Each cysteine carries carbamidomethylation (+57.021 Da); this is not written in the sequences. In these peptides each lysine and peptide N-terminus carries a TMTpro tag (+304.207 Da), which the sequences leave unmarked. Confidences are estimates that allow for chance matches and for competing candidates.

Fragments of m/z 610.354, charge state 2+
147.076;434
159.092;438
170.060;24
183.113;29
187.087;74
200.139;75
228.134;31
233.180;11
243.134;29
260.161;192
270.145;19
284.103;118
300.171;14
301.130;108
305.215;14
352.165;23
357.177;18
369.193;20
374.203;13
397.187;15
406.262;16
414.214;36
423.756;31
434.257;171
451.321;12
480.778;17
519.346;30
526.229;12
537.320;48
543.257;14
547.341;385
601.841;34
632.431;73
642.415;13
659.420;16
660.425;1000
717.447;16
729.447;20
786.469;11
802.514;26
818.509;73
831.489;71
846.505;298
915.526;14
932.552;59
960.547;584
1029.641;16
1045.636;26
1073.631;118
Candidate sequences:
1. ELLWNLQ | almost certain
Modified residues: only the fixed ones
Elemental formula: C51[13C]7H91N11[15N]2O15
Share of listed intensity explained: 87%
Protein: Proteasome activator complex subunit 4 (Psme4, Q5SSW2)
Residues: 672-678
Protein's organism: Mus musculus
Neutral mass: 1218.693 Da
Termini: one end was not made by the enzyme
Stretches of unproven order: none
Matched peaks: 147.076 y(1); 159.092 imm(W); 200.139 internal NL-CO; 228.134 internal NL; 243.134 y(2)-NH3; 260.161 y(2); 300.171 internal LW; 301.130 internal WN; 305.215 intact tag; 357.177 y(3)-NH3; 374.203 y(3); 406.262 a(1); 414.214 internal LWN; 434.257 b(1); 519.346 a(2); 543.257 y(4)-NH3; 547.341 b(2); 601.841 precursor-NH3^2+; 632.431 a(3); 642.415 b(3)-H2O; 660.425 b(3); 818.509 a(4); 846.505 b(4); 932.552 a(5); 960.547 b(5); 1045.636 a(6); 1073.631 b(6)

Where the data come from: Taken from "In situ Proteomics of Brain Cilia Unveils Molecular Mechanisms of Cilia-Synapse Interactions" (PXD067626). Sampled organism(s): Mus musculus. Sample conditions: extract: streptavidin-enriched biotinylated proteins; fraction: fraction 7. Digestion protease: trypsin. Fragmentation was carried out by HCD.